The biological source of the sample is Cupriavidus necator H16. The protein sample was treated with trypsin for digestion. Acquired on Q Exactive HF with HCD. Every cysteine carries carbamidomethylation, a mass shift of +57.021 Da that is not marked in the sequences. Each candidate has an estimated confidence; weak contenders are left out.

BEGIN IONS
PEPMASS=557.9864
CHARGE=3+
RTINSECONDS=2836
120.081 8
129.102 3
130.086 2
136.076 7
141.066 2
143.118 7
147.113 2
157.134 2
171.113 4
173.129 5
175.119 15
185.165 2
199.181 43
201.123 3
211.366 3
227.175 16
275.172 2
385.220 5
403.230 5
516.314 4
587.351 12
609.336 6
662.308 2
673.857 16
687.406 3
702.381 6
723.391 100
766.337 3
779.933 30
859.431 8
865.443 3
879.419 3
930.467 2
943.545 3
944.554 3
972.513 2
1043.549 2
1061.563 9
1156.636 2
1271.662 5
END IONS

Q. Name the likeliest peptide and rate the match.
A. LLVERPVYDALLDR
Estimated confidence: 99%
Next best: n/a

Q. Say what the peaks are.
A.
- Imm-Y, 136.076
- y1, 175.119
- a2, 199.181
- b2, 227.175
- y3-H2O, 385.220
- y3, 403.230
- y4, 516.314
- y5, 587.351
- y10²⁺, 609.336
- y11²⁺, 673.857
- y6, 702.381
- y12²⁺, 723.391
- y13²⁺, 779.933
- y7, 865.443
- y9-H2O, 1043.549
- y9, 1061.563
- b10, 1156.636

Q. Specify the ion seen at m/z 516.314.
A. The peak at m/z 516.314 belongs to y4, i.e. the last 4 residues (LLDR), charge 1+.

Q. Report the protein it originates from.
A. Aldehyde dehydrogenase family protein (H16_A0745, Q0KDM8), residues 287 to 300.

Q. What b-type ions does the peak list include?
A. b2 and b10.

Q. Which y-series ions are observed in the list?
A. y1, y3, y4, y5, y6, y7, y9, y10, y11, y12 and y13.